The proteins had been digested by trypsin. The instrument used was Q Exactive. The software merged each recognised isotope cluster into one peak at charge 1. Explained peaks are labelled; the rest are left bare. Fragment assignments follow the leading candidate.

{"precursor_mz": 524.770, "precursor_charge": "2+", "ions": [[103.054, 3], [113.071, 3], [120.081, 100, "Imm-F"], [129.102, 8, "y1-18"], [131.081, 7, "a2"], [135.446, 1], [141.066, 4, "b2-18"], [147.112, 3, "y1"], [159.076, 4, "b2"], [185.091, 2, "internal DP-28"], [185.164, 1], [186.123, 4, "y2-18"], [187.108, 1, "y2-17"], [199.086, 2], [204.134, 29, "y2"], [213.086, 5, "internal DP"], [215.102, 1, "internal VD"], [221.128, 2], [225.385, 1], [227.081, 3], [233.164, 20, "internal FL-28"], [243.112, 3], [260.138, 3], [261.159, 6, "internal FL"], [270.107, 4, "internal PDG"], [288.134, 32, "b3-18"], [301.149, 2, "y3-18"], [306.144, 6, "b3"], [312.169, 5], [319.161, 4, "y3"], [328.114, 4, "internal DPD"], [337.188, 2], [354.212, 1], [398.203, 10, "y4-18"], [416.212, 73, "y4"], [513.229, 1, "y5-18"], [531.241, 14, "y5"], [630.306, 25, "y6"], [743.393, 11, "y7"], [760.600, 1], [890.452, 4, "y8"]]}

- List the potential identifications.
  1) GTFLVDPDGK (confidence 99%)

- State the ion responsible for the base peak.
  The peak at m/z 120.081 comes from Imm-F, that is, the immonium ion of phenylalanine.

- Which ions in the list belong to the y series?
  y1, y2, y3, y4, y5, y6, y7 and y8.

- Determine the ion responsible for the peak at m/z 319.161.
  The m/z 319.161 peak is y3, meaning the last 3 residues (DGK), charge 1+.